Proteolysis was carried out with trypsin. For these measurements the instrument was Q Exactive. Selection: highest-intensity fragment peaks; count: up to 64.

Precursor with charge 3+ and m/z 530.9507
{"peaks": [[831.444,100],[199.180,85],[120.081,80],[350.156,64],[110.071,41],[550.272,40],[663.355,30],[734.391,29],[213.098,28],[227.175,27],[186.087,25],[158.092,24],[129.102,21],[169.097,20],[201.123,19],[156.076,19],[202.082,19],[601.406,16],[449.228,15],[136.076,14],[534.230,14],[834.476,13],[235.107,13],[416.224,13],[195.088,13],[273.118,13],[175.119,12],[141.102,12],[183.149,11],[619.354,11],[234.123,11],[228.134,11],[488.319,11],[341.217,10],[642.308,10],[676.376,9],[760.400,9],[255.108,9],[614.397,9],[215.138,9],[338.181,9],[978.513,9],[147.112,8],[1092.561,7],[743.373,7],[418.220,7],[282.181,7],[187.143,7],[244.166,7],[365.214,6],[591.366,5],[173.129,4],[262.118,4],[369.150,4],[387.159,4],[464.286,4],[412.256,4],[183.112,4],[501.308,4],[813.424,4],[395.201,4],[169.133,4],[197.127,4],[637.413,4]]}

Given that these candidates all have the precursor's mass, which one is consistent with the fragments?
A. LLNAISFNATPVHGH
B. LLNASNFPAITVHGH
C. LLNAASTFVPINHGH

(B)

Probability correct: 99%
Fragment ions: immonium H at 110.071; immonium F at 120.081; internal PA-28 at 141.102; y1 at 156.076; internal NA-28 at 158.092; internal PA at 169.097; internal TV-28 at 173.129; internal TV-18 at 183.112; internal NA at 186.087; internal IT-28 at 187.143; y2-18 at 195.088; internal IT-18 at 197.127; a2 at 199.180; internal TV at 201.123; internal SN at 202.082; y2 at 213.098; internal IT at 215.138; b2 at 227.175; internal LN at 228.134; internal NF-28 at 234.123; internal NAS-18 at 255.108; internal NF at 262.118; internal NAS at 273.118; internal PAI at 282.181; internal TVH at 338.181; b3 at 341.217; y3 at 350.156; internal NASN at 387.159; internal TVHG at 395.201; b4 at 412.256; y8(2+) at 416.224; y4 at 449.228; y5 at 550.272; internal PAITVH at 619.354; y6 at 663.355; y7 at 734.391; b7-17 at 743.373; b7 at 760.400; y8 at 831.444; y9 at 978.513; y10 at 1092.561